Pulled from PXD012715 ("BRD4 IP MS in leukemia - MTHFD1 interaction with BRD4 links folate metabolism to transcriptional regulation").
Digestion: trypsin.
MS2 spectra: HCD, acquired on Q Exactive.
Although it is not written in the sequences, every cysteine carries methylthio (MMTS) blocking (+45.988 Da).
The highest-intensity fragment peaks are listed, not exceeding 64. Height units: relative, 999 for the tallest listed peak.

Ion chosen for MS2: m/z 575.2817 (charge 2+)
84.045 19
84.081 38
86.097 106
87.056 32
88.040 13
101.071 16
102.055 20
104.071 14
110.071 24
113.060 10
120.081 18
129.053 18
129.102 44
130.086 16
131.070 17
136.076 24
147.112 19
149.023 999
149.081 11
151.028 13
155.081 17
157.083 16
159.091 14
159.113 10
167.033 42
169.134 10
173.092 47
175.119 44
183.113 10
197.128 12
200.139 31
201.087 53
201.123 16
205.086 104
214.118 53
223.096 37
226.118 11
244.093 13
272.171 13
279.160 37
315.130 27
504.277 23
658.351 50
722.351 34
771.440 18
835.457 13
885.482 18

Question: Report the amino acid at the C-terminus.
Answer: Arginine, i.e. R.

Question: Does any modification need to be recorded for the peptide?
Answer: Yes: oxidation on M5.

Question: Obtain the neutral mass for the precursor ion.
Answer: It comes to 1148.549 Da, via (m/z − 1.00728) × 2.

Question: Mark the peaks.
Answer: y1 (175.119) | y4 (504.277) | y6 (722.351) | b2 (201.087) | b3 (315.130) | y6-CH4SO (658.351) | y7-CH4SO (771.440) | y8-CH4SO (885.482) | a2 (173.092) | immonium E-H2O (84.045) | immonium L/I (86.097) | immonium N (87.056) | immonium E (102.055)

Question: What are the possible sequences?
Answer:
1) AENIM[+15.9949]ASLER (99%)

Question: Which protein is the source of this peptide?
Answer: Dedicator of cytokinesis protein 11 (DOCK11, Q5JSL3), residues 300 to 309.

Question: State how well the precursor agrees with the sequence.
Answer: That is an error of -0.6 ppm, since the calculated m/z is 575.2821.